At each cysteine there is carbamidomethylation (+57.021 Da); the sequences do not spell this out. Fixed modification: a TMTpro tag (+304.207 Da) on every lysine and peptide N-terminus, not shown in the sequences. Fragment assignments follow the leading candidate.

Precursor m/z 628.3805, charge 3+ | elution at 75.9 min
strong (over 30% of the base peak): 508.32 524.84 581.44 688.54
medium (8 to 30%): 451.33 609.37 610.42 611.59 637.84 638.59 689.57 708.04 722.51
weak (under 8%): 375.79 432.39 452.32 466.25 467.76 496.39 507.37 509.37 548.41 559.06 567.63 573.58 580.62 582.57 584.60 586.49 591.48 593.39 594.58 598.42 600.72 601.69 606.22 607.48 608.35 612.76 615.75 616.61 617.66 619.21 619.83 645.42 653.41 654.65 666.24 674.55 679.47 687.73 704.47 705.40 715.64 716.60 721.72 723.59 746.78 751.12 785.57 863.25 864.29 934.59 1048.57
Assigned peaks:
451.33,y1 +K
508.32,y2 +G
609.37,y3 +T
722.51,y4 +L
653.41,b3 +AYN
934.59,b6 +PLA
1048.57,b8 +GG
524.84,b8^2
581.44,b9^2 +L
637.84,b10^2 +L
688.54,b11^2 +T
708.04,b12-18^2
452.32,y1+i
509.37,y2+i
723.59,y4+i
Peptide matches:
* AYNPLAGGLLTGK	0.99
Modifications: only the fixed ones
Chemical formula: C74[13C]14H145N17[15N]4O23
Precursor error: +1.2 ppm
Intensity explained: 59%
Bonds covered: 7 of 12
Neutral mass: 1882.120 Da
Cleavage: one end was not made by the enzyme

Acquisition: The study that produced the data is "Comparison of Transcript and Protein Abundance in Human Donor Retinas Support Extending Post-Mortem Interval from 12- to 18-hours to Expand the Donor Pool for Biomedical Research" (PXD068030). Sample: Homo sapiens. The sample: material: retina (macular punch inferior to fovea); mixed in multiplex: post-mortem interval 12 h and 18 h, 7 donors; fraction: high pH fraction 34% acetonitrile. Protease: trypsin. These are CID spectra acquired on Orbitrap Eclipse. MS2 resolution: low (0.5 m/z tolerance).